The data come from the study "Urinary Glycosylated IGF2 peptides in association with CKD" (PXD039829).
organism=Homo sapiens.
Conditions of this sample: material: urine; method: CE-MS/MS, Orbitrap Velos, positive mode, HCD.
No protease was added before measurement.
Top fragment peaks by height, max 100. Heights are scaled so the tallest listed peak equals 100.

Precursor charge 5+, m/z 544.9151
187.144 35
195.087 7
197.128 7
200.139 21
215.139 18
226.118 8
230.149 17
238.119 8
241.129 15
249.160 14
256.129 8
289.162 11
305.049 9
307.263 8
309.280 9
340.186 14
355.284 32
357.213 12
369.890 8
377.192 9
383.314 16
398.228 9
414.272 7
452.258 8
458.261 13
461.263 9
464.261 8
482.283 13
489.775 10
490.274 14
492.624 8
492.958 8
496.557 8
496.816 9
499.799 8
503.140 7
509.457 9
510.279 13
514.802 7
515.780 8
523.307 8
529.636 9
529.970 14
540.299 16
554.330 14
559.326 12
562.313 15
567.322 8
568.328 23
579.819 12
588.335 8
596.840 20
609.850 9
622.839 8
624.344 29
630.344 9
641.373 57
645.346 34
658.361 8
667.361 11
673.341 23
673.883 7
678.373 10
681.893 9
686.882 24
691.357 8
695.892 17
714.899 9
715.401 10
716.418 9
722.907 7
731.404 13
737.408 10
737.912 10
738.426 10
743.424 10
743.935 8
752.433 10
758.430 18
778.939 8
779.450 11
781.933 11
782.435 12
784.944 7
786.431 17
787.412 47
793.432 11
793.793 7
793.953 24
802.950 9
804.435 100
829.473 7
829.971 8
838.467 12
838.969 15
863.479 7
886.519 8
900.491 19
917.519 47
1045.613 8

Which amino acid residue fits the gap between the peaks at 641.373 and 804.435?
The separation is 163.062, consistent with tyrosine (Y) at residue mass 163.063.

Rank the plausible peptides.
LTKKFSRHHGPTITAKLYGRAPQL (confidence 0.99)

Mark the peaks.
m/z 187.144: a2
m/z 195.087: internal-HG
m/z 197.128: b2-18
m/z 200.139: internal-AK
m/z 215.139: b2
m/z 226.118: internal-PQ
m/z 230.149: internal-TK
m/z 238.119: internal-GPT-18
m/z 256.129: internal-GPT
m/z 340.186: y3-17
m/z 357.213: y3
m/z 377.192: internal-YGR
m/z 398.228: b10(3+)
m/z 414.272: internal-ITAK
m/z 464.261: b12(3+)
m/z 490.274: internal-LYGR
m/z 499.799: b8(2+)
m/z 514.802: y9-17(2+)
m/z 523.307: y9(2+)
m/z 567.322: y5-17
m/z 568.328: b9(2+)
m/z 596.840: b10(2+)
m/z 624.344: y6-17
m/z 641.373: y6
m/z 686.882: b12-18(2+)
m/z 695.892: b12(2+)
m/z 716.418: y13(2+)
m/z 743.424: b13-18(2+)
m/z 752.433: b13(2+)
m/z 784.944: y15-17(2+)
m/z 787.412: y7-17
m/z 793.953: b14-18(2+)
m/z 802.950: b14(2+)
m/z 804.435: y7
m/z 829.473: b15-18(2+)
m/z 829.971: b15-18(2+) M+1
m/z 838.467: b15(2+)
m/z 838.969: b15(2+) M+1
m/z 900.491: y8-17
m/z 917.519: y8
m/z 1045.613: y9

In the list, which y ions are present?
y3, y6, y7, y8, y9 and y13.

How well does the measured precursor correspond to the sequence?
Error in ppm: -0.3 (calculated m/z 544.9152).

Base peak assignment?
The signal at m/z 804.435 is annotated y7: the last 7 residues (YGRAPQL), charge 1+.

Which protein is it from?
Protein AMBP (AMBP, P02760), residues 134 to 157.